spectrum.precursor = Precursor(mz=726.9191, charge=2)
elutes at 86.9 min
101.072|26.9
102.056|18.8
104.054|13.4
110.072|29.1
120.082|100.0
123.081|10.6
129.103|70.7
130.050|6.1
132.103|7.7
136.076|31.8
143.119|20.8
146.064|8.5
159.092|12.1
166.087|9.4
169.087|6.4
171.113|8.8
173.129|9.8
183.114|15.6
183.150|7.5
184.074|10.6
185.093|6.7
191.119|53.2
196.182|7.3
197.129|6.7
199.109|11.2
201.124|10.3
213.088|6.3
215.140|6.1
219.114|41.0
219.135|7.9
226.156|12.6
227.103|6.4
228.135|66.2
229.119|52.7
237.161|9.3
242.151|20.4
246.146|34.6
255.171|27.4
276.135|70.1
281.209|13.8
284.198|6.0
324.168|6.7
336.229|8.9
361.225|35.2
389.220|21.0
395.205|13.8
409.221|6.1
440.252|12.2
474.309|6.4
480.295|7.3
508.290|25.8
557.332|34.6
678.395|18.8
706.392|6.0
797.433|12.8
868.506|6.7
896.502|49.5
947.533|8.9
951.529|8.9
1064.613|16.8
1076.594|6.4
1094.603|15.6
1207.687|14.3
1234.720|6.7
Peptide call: AFGILASHVPTLQV, 99%
Mods: none
Calculated mass: 1451.8136 Da
Precursor error: +6.9 ppm
Backbone bonds with an ion: 8 of 13
Source protein: ATP synthase F(1) complex subunit delta, mitochondrial (Atp5f1d, Q9D3D9)
Position in protein: 66-79
Protein's organism: Mus musculus
Order not shown by the fragments: A1-F2, A6-H8, P10-T11, Q13-V14
Annotation: 101.072: imm. Q | 110.072: imm. H | 120.082: imm. F | 143.119: int. GI-CO | 171.113: int. GI | 191.119: a2 | 197.129: int. VP | 199.109: int. PT | 215.140: int. TL | 219.114: b2 | 228.135: y2-H2O | 229.119: y2-NH3 | 242.151: int. LQ | 246.146: y2 | 276.135: b3 | 284.198: int. GIL | 324.168: int. SHV | 361.225: a4 | 389.220: b4 | 395.205: int. ASHV | 409.221: int. LASH | 440.252: int. PTLQ | 557.332: y5 | 797.433: b8 | 868.506: a9 | 896.502: b9 | 951.529: y9 | 1064.613: y10 | 1076.594: b11-H2O | 1094.603: b11 | 1207.687: b12 | 1234.720: y12

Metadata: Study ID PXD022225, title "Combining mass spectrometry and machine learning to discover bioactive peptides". The biological source of the sample is Mus musculus. Sample details: material: brain; strain: C57BL/KS; genotype: Lepr db/+; health: lean control; time: age 15 weeks. Was there a digestion step? No, the peptides were measured without protease treatment. The method of fragmentation was HCD.